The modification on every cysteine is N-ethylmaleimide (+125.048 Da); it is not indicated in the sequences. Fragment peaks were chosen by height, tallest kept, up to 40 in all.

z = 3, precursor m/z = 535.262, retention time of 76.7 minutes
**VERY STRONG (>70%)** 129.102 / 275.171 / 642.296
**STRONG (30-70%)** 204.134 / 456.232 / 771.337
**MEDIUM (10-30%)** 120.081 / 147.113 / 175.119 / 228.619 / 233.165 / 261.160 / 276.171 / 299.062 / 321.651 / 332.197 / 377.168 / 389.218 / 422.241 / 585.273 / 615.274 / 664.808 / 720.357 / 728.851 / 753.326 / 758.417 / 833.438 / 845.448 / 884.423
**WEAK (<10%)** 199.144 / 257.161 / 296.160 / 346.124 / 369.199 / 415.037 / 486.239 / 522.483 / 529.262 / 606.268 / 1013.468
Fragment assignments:
* 642.296 = y6
* 771.337 = y7
* 456.232 = y4
* 664.808 = y12 2+
* 720.357 = b6
* 276.171 = b2
* 120.081 = imm. F
* 615.274 = y11 2+
* 321.651 = y6 2+
* 833.438 = b7
* 377.168 = y7-H2O 2+
* 585.273 = y5
* 175.119 = y1
* 753.326 = y7-H2O
* 728.851 = y13 2+
* 228.619 = y4 2+
* 884.423 = y8
* 369.199 = y3
* 486.239 = y13 3+
* 1013.468 = y9
* 296.160 = b5 2+
* 346.124 = internal-SEE
* 529.262 = parent-H2O 3+
* 606.268 = y11-H2O 2+
Putative peptide: FKVSEELEGESGHR
Confidence in the match: 0.99
Formula: C68H106N20O25; Explained intensity: 53%; Bond coverage: 11 of 13; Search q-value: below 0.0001; Residues whose order the peaks leave open: S4-E5, G12-H13

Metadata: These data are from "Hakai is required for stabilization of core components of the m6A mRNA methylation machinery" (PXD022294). Origin (species): Drosophila melanogaster. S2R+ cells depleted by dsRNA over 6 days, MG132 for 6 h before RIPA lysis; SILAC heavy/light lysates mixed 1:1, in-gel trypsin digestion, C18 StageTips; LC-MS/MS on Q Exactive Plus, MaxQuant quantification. Conditions of this sample: strain: S2R+; material: cells; genotype: control knockdown (lacZ dsRNA). Protein digestion was performed with trypsin. Instrument: Q Exactive Plus, HCD.